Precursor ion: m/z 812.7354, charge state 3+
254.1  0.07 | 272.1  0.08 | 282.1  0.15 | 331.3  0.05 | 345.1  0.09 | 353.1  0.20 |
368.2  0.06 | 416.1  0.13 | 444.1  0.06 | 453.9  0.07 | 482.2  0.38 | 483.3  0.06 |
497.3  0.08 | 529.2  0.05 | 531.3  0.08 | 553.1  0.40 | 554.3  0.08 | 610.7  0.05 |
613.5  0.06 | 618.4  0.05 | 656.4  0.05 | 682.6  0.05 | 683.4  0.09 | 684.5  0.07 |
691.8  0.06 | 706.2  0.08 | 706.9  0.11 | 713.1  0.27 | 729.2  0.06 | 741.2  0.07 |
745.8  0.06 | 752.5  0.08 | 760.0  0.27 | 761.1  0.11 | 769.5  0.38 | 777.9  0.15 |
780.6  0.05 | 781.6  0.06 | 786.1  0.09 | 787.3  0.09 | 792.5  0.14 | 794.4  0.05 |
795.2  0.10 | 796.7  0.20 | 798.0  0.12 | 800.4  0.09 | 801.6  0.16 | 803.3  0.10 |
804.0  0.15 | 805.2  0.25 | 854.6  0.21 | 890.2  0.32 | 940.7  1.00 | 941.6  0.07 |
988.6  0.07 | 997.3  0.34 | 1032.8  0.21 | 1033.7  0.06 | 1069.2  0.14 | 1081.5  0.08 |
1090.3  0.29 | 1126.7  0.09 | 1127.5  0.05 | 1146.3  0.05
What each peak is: 254.1: y2-H2O; 272.1: y2; 345.1: a3; 416.1: a4; 444.1: b4; 453.9: y7²⁺; 618.4: y10²⁺; 729.2: b7; 741.2: y13²⁺; 752.5: y6-NH3; 769.5: y6; 800.4: a8; 805.2: y15²⁺; 854.6: y16²⁺; 890.2: y17²⁺; 940.7: y18²⁺; 997.3: y19²⁺; 1032.8: y20²⁺
ID: M(+15.99)QD(-18.01)AITAVAGASSNTNHPMLRPR (85%)
Formula: C100H166N34O33S2
Calculated monoisotopic mass: 2435.1798 Da
Error: +1.9 ppm
Bonds covered: 11 of 22
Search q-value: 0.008
Protein match: ATP synthase gamma chain (atpG, A6QIU8)
Taxon: Staphylococcus aureus
Observed mass: 2435.184 Da

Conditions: The sample comes from Staphylococcus aureus subsp. aureus str. Newman. The sample: strain: Newman; material: cells; medium: chemically defined medium without methionine; treatment: methionine addition after methionine deprivation; dose: 10 mM methionine; time: 60 min after methionine addition; method: Orbitrap Elite, label-free. Protease for the digest: trypsin. Tandem mass spectra were obtained by CID. Low-resolution MS/MS; allow 0.5 m/z on fragment masses.